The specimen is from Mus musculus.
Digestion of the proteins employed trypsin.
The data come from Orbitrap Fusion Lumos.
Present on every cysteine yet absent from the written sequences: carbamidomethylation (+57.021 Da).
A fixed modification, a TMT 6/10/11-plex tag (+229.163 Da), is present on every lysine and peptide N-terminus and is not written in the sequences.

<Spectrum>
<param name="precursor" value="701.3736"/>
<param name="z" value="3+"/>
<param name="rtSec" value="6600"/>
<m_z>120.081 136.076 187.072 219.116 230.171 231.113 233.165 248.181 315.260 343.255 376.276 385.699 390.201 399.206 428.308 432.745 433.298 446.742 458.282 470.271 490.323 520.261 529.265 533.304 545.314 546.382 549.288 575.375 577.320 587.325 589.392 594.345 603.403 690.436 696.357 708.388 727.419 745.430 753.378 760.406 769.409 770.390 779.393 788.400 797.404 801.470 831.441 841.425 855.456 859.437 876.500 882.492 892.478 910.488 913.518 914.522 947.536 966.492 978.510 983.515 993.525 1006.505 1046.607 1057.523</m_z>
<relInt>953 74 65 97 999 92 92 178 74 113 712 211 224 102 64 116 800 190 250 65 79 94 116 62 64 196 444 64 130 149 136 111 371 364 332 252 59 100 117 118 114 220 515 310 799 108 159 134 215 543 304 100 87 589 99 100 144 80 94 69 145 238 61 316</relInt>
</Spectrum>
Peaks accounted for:
mz,ion
376.28,y1 +K
594.35,y2 +W[+31.9898]
708.39,y3 +N
855.46,y4 +F
983.52,y5 +Q
343.26,b1 +L
458.28,b2 +D
587.33,b3 +E
788.40,b5 +NS
859.44,b6 +A
1006.51,b7 +F
577.32,y2-NH3
966.49,y5-NH3
770.39,b5-H2O
841.43,b6-H2O
315.26,a1
760.41,a5
831.44,a6
978.51,a7
120.08,imm F
230.17,cleaved tag
Candidates, best first:
- LDENSAFLQFNW[+31.9898]K (confidence 90%)
PTMs: dioxidation on W12
Monoisotopic mass: 2101.0886 Da
Precursor error: +4.9 ppm
Share of listed intensity explained: 41%
Bonds covered: 11 of 12
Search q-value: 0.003
Protein: Spectrin alpha chain, non-erythrocytic 1 (Sptan1, P16546)
Location: 1972-1984
Neutral mass: 2101.099 Da